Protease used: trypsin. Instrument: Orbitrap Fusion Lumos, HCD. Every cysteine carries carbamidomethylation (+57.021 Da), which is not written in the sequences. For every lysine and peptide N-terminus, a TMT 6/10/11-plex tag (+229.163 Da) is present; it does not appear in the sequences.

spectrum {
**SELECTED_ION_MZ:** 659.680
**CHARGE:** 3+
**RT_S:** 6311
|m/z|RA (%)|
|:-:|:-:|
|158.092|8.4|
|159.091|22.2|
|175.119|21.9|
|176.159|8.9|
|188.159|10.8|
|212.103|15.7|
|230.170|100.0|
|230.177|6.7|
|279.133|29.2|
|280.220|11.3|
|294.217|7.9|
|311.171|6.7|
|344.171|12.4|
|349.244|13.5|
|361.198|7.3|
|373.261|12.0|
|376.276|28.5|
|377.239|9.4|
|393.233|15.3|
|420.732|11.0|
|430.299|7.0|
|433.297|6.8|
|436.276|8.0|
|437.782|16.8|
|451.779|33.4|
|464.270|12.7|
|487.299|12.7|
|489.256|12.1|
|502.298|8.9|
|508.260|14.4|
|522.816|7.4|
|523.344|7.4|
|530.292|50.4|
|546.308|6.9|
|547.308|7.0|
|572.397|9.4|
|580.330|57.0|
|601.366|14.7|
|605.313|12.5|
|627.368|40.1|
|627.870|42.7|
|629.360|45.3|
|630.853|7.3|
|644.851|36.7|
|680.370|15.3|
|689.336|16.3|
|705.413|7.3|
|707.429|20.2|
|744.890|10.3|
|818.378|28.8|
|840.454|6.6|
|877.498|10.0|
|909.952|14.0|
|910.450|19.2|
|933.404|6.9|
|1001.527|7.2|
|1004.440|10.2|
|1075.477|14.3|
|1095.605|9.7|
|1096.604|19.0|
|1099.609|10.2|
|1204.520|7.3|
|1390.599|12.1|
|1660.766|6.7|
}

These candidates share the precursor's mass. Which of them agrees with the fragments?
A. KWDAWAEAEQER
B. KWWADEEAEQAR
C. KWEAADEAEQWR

C, that is, KWEAADEAEQWR. For the b and y ions, the match counts are 4 for A, 4 for B and 18 for C.

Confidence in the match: 99%
Annotated peaks: 230.170 (tag ion) | 580.330 (b6 2+) | 644.851 (b7 2+) | 451.779 (b3 2+) | 818.378 (y6) | 159.091 (Imm-W) | 175.119 (y1) | 689.336 (y5) | 680.370 (b8 2+) | 1075.477 (y9) | 487.299 (b4 2+) | 344.171 (y2-NH3) | 489.256 (y3) | 1390.599 (y11) | 744.890 (b9 2+) | 1004.440 (y8) | 158.092 (y1-NH3) | 294.217 (b1 2+) | 522.816 (b5 2+) | 361.198 (y2) | 1204.520 (y10) | 933.404 (y7)